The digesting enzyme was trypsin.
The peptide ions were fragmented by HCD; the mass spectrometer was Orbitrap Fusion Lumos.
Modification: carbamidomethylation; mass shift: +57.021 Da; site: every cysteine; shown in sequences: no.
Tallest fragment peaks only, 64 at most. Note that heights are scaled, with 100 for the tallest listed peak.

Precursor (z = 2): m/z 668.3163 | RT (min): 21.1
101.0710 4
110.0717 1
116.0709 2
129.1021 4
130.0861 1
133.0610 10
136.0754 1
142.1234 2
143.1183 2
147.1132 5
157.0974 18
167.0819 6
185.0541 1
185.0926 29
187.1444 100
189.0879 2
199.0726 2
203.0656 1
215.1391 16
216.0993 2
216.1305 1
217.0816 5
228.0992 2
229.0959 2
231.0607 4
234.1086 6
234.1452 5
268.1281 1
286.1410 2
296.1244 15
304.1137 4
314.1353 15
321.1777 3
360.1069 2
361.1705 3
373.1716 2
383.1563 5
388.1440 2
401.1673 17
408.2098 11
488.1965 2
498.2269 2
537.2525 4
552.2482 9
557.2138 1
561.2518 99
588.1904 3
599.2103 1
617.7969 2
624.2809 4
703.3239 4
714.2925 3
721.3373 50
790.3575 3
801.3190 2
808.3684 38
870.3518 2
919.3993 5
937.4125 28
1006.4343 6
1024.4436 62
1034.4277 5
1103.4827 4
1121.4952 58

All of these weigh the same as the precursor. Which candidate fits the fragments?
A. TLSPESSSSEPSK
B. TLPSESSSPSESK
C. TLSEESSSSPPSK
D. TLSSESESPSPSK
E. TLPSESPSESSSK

Option: E; peptide: TLPSESPSESSSK.

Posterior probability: 0.99
Assigned peaks: a2 at 187.1444, y11++ at 561.2518, y10 at 1024.4436, y11 at 1121.4952, y7 at 721.3373, y8 at 808.3684, PS internal at 185.0926, y9 at 937.4125, PS-CO internal at 157.0974, PSES internal at 401.1673, b2 at 215.1391, PSE internal at 314.1353, PSE-H2O internal at 296.1244, y4 at 408.2098, y11-H2O++ at 552.2482, y10-H2O at 1006.4343, PS-H2O internal at 167.0819, SE internal at 217.0816, y9-H2O at 919.3993, y2 at 234.1452, y1 at 147.1132, y1-H2O at 129.1021, y11-H2O at 1103.4827, y7-H2O at 703.3239, y5 at 537.2525, SES internal at 304.1137, y6 at 624.2809, y3 at 321.1777, y8-H2O at 790.3575, y7++ at 361.1705, y12++ at 617.7969, SE-CO internal at 189.0879, PSESS internal at 488.1965, SE-H2O internal at 199.0726, y1-NH3 at 130.0861